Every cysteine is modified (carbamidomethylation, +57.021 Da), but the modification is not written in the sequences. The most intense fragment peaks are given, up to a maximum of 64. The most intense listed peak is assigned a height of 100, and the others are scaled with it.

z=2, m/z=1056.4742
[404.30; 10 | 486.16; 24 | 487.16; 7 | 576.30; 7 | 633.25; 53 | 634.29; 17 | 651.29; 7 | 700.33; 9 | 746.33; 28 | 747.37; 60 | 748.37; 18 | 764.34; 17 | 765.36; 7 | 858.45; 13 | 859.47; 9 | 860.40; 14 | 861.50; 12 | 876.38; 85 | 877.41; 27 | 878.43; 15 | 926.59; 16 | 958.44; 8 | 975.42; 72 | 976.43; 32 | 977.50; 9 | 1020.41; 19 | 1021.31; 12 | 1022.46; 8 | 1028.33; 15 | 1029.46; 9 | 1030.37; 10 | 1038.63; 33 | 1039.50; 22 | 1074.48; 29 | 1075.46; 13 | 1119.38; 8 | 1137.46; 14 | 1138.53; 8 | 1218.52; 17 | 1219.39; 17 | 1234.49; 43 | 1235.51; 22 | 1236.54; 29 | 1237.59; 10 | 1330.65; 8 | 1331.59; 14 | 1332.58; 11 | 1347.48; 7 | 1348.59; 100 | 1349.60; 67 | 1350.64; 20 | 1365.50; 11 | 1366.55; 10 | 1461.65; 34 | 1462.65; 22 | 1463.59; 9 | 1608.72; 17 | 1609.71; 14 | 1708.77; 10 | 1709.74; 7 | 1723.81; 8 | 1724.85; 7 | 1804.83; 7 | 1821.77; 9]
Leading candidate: EMGADFINCVVENGGDLGSK
Confidence: firm
Modified residues: only the fixed ones; Chemical formula: C87H138N24O33S2; Error: +1.8 ppm; Backbone bonds with an ion: 14 of 19; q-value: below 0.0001; Taxon: Magallana gigas
Identified fragments: y4 at 404.30; b5-18 at 486.16; b5-18 13C at 487.16; y6 at 576.30; y7 at 633.25; y7 13C at 634.29; b6 at 651.29; b7-18 at 746.33; y8 at 747.37; y8 13C at 748.37; b7 at 764.34; b7 13C at 765.36; y9-18 at 858.45; y9-18 13C at 859.47; b8-18 at 860.40; y9 at 876.38; y9 13C at 877.41; y18^2 at 926.59; y10-17 at 958.44; y10 at 975.42; y10 13C at 976.43; b9-18 at 1020.41; y11 at 1074.48; y11 13C at 1075.46; b10-18 at 1119.38; b10 at 1137.46; b10 13C at 1138.53; b11-18 at 1218.52; b11-17 at 1219.39; y12 at 1234.49; y12 13C at 1235.51; b11 at 1236.54; b11 13C at 1237.59; y13-18 at 1330.65; y13-17 at 1331.59; y13-17 13C at 1332.58; b12-18 at 1347.48; y13 at 1348.59; y13 13C at 1349.60; b12 at 1365.50; b12 13C at 1366.55; y14 at 1461.65; y14 13C at 1462.65; y15 at 1608.72; y15 13C at 1609.71; b16 at 1708.77; b16 13C at 1709.74; y16 at 1723.81; y16 13C at 1724.85; b17-17 at 1804.83; b17 at 1821.77

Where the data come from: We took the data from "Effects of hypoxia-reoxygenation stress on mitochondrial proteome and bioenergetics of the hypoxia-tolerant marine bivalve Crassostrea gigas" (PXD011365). The material is from Magallana gigas. The sample: material: gill mitochondria; extract: phosphoprotein-enriched mitochondrial proteins. Proteolytic enzyme: trypsin. The fragment scans are low resolution (about ±0.5 m/z).